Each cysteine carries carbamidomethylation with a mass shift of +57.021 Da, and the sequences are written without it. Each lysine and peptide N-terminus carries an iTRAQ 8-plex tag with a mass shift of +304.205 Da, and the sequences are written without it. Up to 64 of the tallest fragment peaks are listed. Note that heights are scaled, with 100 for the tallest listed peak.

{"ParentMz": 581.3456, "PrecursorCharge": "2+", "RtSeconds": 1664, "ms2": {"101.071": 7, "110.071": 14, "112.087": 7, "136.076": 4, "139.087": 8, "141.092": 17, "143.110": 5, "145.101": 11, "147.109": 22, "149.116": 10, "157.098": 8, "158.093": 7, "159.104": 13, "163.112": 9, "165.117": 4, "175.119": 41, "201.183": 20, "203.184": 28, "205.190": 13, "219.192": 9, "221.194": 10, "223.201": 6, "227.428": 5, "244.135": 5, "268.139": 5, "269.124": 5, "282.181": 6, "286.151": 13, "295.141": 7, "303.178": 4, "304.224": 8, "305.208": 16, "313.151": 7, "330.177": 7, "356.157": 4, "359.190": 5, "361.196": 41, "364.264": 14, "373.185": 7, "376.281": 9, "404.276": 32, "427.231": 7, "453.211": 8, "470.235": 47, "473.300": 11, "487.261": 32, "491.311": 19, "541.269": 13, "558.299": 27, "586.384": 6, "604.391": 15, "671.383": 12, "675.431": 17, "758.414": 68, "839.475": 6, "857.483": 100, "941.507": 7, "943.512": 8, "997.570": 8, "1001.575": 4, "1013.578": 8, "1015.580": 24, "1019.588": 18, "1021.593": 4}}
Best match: VSIAPSQR
Confidence: 99%
Modified residues: only the fixed ones
Molecular formula: C43[13C]7H88N15[15N]O15
Theoretical neutral mass: 1160.6820 Da
Share of listed intensity explained: 44%
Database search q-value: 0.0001
Source protein: U4/U6 small nuclear ribonucleoprotein Prp3 (PRPF3, A0A8C2N6A3)
Position in protein: 364-371
Fragment matches:
101.071	Q immonium
112.087	R-NH3 immonium
158.093	y1-NH3
175.119	y1
244.135	y4^2
282.181	int(IAP)
286.151	y2-NH3
295.141	int(PSQ-H2O)
303.178	y2
313.151	int(PSQ)
373.185	y3-NH3
376.281	a1
404.276	b1
470.235	y4-NH3
473.300	b2-H2O
487.261	y4
491.311	b2
541.269	y5-NH3
558.299	y5
586.384	b3-H2O
604.391	b3
671.383	y6
675.431	b4
758.414	y7

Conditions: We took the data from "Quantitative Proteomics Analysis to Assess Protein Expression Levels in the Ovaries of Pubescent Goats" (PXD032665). Sampled organism(s): Capra hircus. Sample conditions: strain: Anhui white goat; material: ovary; itraq mix: prepubertal and pubertal ovaries. Cleavage enzyme: trypsin. These spectra were measured on Q Exactive HF.